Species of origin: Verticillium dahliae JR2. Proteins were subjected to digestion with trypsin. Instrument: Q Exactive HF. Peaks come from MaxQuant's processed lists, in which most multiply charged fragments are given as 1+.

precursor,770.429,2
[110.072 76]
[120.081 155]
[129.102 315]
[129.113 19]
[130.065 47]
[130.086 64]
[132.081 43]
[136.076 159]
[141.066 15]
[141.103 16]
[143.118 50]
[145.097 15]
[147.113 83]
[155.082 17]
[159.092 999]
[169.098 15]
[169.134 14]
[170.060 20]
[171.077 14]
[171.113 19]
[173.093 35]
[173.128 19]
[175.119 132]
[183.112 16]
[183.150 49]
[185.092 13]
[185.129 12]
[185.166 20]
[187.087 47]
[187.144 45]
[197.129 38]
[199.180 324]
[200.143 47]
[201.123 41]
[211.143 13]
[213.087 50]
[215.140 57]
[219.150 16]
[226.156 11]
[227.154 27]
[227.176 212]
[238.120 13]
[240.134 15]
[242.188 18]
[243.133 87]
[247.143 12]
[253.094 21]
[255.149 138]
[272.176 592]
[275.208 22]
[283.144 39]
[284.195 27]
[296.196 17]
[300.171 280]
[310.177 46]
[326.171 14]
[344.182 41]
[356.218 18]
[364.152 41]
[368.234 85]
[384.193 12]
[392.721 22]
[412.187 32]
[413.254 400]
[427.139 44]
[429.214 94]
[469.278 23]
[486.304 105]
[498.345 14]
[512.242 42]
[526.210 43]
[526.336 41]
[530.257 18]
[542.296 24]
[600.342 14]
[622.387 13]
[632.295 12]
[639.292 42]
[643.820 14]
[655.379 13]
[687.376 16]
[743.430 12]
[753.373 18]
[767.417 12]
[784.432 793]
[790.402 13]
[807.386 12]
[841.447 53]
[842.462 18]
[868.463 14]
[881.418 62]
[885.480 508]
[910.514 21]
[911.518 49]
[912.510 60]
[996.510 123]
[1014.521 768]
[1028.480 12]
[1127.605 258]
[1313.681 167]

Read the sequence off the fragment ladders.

A precursor at m/z 770.429 with charge 2+ means a neutral mass of 1538.843 Da.

y ions: C-terminus first, starting mass water plus a proton (19.018):
y1 175.119: +156.101 = R
y? 486.304: +311.185 = an unread stretch
y? 600.342: +114.038 = N
y? 687.376: +87.034 = S
y? 784.432: +97.056 = P
y? 885.480: +101.048 = T
y? 1014.521: +129.041 = E
y? 1127.605: +113.084 = L/I
y? 1313.681: +186.076 = W
Beyond the last y ion, up to the whole peptide (MH+): 226.17 = a mass that would fit L/I + L/I

b series from the N-terminal end, starting value H+ (1.007):
b2 227.176: +226.169 = a mass that would fit L/I + L/I
b3 413.254: +186.078 = W
b4 526.336: +113.082 = L/I
b5 655.379: +129.043 = E

Combined: [gap 226.169]WLETPSN[gap 311.185]R. These steps give only the mass of each gap. Leu and Ile weigh the same, so both are written L.

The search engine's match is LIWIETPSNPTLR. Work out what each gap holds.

Gap 226.169 -> LI (226.168)
Gap 311.185 -> PTL (311.185)
Whole peptide: calculated 1538.846 Da, measured 1538.843.

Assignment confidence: secure, 99%
Interpreted peaks: y1 = 175.119 | y4 = 486.304 | y5 = 600.342 | y6 = 687.376 | y7 = 784.432 | y7++ = 392.721 | y8 = 885.480 | y9 = 1014.521 | y10 = 1127.605 | y11 = 1313.681 | b2 = 227.176 | b3 = 413.254 | b4 = 526.336 | b5 = 655.379 | y4-NH3 = 469.278 | y8-NH3 = 868.463 | y9-H2O = 996.510 | a2 = 199.180 | a4 = 498.345 | internal PS = 185.092 | internal TL-CO = 187.144 | internal TL-H2O = 197.129 | internal TL = 215.140 | internal IE = 243.133 | internal IW-CO = 272.176 | internal IW = 300.171 | internal IET-H2O = 326.171 | internal IET = 344.182 | internal WIE = 429.214 | internal WIET = 530.257 | internal IWIE = 542.296 | imm(R) = 129.113 | imm(W) = 159.092